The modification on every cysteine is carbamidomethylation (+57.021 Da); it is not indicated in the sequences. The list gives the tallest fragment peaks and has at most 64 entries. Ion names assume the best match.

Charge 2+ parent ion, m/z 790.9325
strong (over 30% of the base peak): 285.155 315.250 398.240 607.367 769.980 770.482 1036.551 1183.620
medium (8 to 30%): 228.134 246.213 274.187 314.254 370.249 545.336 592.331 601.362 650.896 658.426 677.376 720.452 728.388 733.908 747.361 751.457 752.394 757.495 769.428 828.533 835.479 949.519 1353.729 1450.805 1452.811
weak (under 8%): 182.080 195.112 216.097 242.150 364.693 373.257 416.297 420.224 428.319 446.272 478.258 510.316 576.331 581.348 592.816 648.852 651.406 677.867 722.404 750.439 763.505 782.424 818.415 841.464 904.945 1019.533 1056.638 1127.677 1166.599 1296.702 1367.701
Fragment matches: 274.187 [y(2)]; 373.257 [y(3)]; 510.316 [y(4)]; 607.367 [y(5)]; 720.452 [y(6)]; 835.479 [y(7)]; 949.519 [y(8)]; 1036.551 [y(9)]; 1183.620 [y(10)]; 1296.702 [y(11)]; 648.852 [y(11)++]; 1353.729 [y(12)]; 733.908 [y(13)++]; 228.134 [b(2)]; 285.155 [b(3)]; 398.240 [b(4)]; 1019.533 [y(9)-NH3]; 1166.599 [y(10)-NH3]; 782.424 [prec-NH3++]
Best candidate: [+43.0058]-ALGLFSNDIPHVVR
Confidence in the match: 0.99
Alternatives: none in contention
Modifications: carbamylation on the N-terminus
Formula: C71H113N21O20
Backbone bonds with an ion: 12 of 13
Protein match: WD repeat-containing protein 36 (WDR36, Q8NI36)
Location: 19-32
Protein's organism: Homo sapiens
Observed mass: 1579.850 Da
Order not fixed by the main ion series: V13-R14

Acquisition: Sample source (organism): Homo sapiens. Sample details: strain: BT-474; material: cultured breast cancer cells; extract: full proteome, hydrophilic strong anion exchange fractionation; fraction: 5. For digestion, trypsin was used. Peptide fragmentation: HCD.